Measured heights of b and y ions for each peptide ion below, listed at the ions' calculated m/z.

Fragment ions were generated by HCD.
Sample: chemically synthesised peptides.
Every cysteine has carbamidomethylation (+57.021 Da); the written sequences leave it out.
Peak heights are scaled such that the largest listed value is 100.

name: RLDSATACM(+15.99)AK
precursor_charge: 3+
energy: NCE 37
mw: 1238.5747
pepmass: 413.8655
peaks:
  644.34: 11  # b6
  596.25: 27  # y5
  543.29: 53  # b5
  525.22: 34  # y4
  472.25: 100  # b4
  385.22: 93  # b3
  365.19: 18  # y3
  270.19: 17  # b2
  218.15: 25  # y2
  147.11: 22  # y1

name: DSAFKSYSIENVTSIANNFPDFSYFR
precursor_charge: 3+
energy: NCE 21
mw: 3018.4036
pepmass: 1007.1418
peaks:
  1678.79: 6  # y14
  1577.74: 7  # y13
  1442.68: 8  # b13
  1377.62: 33  # y11
  1341.63: 11  # b12
  1306.59: 30  # y10
  1242.56: 9  # b11
  1192.54: 20  # y9
  1128.52: 8  # b10
  1078.50: 31  # y8
  1045.00: 24  # b19²⁺
  999.48: 20  # b9
  971.46: 22  # b18²⁺
  931.43: 100  # y7
  914.44: 8  # b17²⁺
  857.42: 9  # b16²⁺
  839.90: 7  # y14²⁺
  789.37: 9  # y13²⁺
  721.84: 19  # b13²⁺
  719.35: 8  # y5
  689.31: 7  # y11²⁺
  671.32: 32  # b12²⁺
  621.79: 18  # b11²⁺
  572.28: 13  # y4
  539.75: 5  # y8²⁺
  485.25: 8  # y3
  466.22: 5  # y7²⁺
  322.19: 9  # y2
  175.12: 9  # y1

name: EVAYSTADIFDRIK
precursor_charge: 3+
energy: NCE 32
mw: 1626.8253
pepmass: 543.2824
peaks:
  977.54: 11  # y8
  906.50: 23  # y7
  791.48: 11  # y6
  700.36: 68  # y12²⁺
  678.39: 39  # y5
  664.85: 45  # y11²⁺
  583.31: 100  # y10²⁺
  539.80: 26  # y9²⁺
  531.32: 10  # y4
  489.27: 16  # y8²⁺
  416.30: 14  # y3
  300.16: 8  # b3
  260.20: 17  # y2
  229.12: 19  # b2
  147.11: 45  # y1

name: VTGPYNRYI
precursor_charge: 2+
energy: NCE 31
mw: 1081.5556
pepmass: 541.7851
peaks:
  983.49: 29  # y8
  951.47: 1  # b8
  882.45: 100  # y7
  825.43: 26  # y6
  788.40: 1  # b7
  728.37: 32  # y5
  565.31: 22  # y4
  492.25: 10  # y8²⁺
  476.24: 1  # b8²⁺
  451.27: 5  # y3
  441.73: 27  # y7²⁺
  413.22: 62  # y6²⁺
  364.69: 2  # y5²⁺
  295.17: 3  # y2
  201.12: 24  # b2
  132.10: 4  # y1

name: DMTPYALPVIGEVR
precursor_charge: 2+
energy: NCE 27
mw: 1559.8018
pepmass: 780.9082
peaks:
  1314.74: 2  # y12
  1213.69: 45  # y11
  1116.64: 9  # y10
  1101.56: 1  # b10
  988.48: 1  # b9
  953.58: 21  # y9
  882.54: 24  # y8
  792.36: 6  # b7
  769.46: 100  # y7
  679.28: 5  # b6
  672.40: 1  # y6
  657.87: 17  # y12²⁺
  608.24: 1  # b5
  607.35: 69  # y11²⁺
  573.34: 3  # y5
  558.82: 1  # y10²⁺
  460.25: 6  # y4
  441.77: 1  # y8²⁺
  403.23: 1  # y3
  385.23: 1  # y7²⁺
  348.12: 11  # b3
  274.19: 3  # y2
  247.07: 18  # b2
  175.12: 1  # y1

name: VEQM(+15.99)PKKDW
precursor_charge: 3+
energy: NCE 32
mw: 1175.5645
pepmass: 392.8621
peaks:
  820.40: 15  # y6
  673.37: 100  # y5
  576.31: 23  # y4
  539.26: 14  # y8²⁺
  448.22: 53  # y3
  410.70: 11  # y6²⁺
  337.19: 13  # y5²⁺
  320.12: 25  # y2
  229.12: 11  # b2
  205.10: 38  # y1

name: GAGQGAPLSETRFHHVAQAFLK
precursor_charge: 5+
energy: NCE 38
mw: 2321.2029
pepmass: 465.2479
peaks:
  913.53: 8  # y8
  892.48: 21  # y15²⁺
  835.94: 35  # y14²⁺
  792.43: 8  # y13²⁺
  776.47: 16  # y7
  727.90: 10  # y12²⁺
  677.40: 49  # y6
  639.32: 14  # b19³⁺
  606.36: 11  # y5
  595.32: 6  # y15³⁺
  557.63: 7  # y14³⁺
  478.30: 24  # y4
  457.27: 21  # y8²⁺
  442.20: 8  # b6
  407.27: 22  # y3
  371.17: 46  # b5
  314.15: 30  # b4
  260.20: 50  # y2
  186.09: 100  # b3
  147.11: 87  # y1
  129.07: 55  # b2

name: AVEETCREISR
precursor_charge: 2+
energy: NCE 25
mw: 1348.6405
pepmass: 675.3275
peaks:
  1175.54: 42  # b10
  1088.50: 17  # b9
  975.42: 42  # b8
  525.75: 100  # y8²⁺
  461.23: 41  # y7²⁺
  375.24: 41  # y3
  262.15: 19  # y2
  175.12: 59  # y1
  171.11: 20  # b2